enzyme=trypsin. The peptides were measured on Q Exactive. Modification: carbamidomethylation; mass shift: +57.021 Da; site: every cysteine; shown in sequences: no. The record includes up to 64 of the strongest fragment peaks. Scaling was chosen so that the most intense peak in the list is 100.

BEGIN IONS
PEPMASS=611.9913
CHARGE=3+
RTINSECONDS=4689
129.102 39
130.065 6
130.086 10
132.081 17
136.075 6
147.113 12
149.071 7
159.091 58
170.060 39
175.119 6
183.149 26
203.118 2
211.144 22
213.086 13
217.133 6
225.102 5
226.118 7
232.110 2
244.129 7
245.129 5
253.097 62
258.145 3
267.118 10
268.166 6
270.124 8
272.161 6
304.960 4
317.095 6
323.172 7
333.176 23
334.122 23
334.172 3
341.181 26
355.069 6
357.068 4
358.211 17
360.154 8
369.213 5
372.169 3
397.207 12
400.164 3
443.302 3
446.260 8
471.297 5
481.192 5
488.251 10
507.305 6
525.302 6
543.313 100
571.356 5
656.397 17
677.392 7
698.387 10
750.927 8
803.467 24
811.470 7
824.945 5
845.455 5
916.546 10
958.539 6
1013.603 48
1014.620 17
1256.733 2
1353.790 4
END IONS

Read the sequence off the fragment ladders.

Neutral mass 1832.952 Da (precursor m/z 611.9913, 3+).

The y ladder begins at 19.018 (water plus a proton) and is read from the C-terminus:
y1 147.113: +128.095 = K
y ion 333.176: +186.063 = perhaps W, or A + D, or E + G (order unknown)
y ion 446.260: +113.084 = L/I
y ion 543.313: +97.053 = P
y ion 656.397: +113.084 = L/I
y ion 803.467: +147.070 = F
y ion 916.546: +113.079 = L/I
y ion 1013.603: +97.057 = P
y ion 1256.733: +243.130 = perhaps D + K, or R + S (order unknown)
y ion 1353.790: +97.057 = P
From the final y ion to the full peptide (MH+): 480.17 = an unread stretch

Starting from a proton (1.007), the b series reads from the N-terminus:
b2 334.122: +333.115 = perhaps M(+15.99) + W (order unknown)
b3 481.192: +147.070 = F

What the steps support is {333.115}FP{243.130}PLFLPL{186.063}K; they leave the rest open. L = Leu or Ile.

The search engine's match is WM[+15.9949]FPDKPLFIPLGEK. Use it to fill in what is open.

333.115 = WM[+15.9949] (calculated 333.115)
243.130 = DK (calculated 243.122)
186.063 = GE (calculated 186.064)
Calculated mass 1832.954 Da; observed 1832.952 Da.

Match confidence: high
Ion assignments:
y1-H2O 129.102
y1-NH3 130.086
y1 147.113
W immonium 159.091
PL-CO internal 183.149
PL internal 211.144
PD internal 213.086
FP-CO internal 217.133
DK internal 244.129
FP internal 245.129
y2-H2O 258.145
PLG internal 268.166
b2-CH4SO 270.124
y5++ 272.161
y3 333.176
b2 334.122
PDK internal 341.181
PLF internal 358.211
FPD internal 360.154
PLGE internal 397.207
y4 446.260
PLFI internal 471.297
b3 481.192
FPDK internal 488.251
y9++ 507.305
y5-H2O 525.302
y5 543.313
y10++ 571.356
y6 656.397
y12++ 677.392
PDKPLF internal 698.387
y13++ 750.927
y7 803.467
y8 916.546
y9 1013.603
y11 1256.733
y12 1353.790